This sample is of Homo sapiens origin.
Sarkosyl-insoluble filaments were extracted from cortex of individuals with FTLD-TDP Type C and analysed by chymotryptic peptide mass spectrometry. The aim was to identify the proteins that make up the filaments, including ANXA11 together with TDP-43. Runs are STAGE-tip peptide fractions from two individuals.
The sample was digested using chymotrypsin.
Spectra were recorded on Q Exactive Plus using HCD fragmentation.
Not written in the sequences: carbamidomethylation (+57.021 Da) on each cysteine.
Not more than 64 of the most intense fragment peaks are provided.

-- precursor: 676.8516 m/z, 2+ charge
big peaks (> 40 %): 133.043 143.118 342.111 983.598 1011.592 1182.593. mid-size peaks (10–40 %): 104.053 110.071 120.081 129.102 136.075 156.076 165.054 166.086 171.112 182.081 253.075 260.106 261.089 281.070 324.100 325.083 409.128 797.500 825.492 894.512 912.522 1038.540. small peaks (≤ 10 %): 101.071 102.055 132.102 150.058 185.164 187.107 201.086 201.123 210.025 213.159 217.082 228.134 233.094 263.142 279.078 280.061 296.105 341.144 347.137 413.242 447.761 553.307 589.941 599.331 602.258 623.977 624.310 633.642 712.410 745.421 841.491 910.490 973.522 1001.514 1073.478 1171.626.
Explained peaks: 182.081 y1, 342.111 y2, 1038.540 y9, 1182.593 y11, 171.112 b2, 228.134 b3, 599.331 b7, 712.410 b8, 825.492 b9, 912.522 b10, 1011.592 b11, 1171.626 b12, 324.100 y2-18, 894.512 b10-18, 447.761 b10-18(2+), 143.118 a2, 797.500 a9, 983.598 a11, 187.107 int. SV, 201.123 int. IS, 260.106 int. VC, 347.137 int. SVC, 133.043 C(cam) immonium, 136.075 Y immonium
Proposed sequence: AVGSGARLISVCY 99%
Modified residues: only the fixed ones; Elemental formula: C58H97N17O18S; Error: -2.3 ppm; Backbone bonds with an ion: 9 of 12; Protein: Actin-related protein 2/3 complex subunit 1A (ARPC1A, Q92747); Position in protein: 112-124; Protein's organism: Homo sapiens; Order not fixed by the main ion series: A1-V2, G5-R7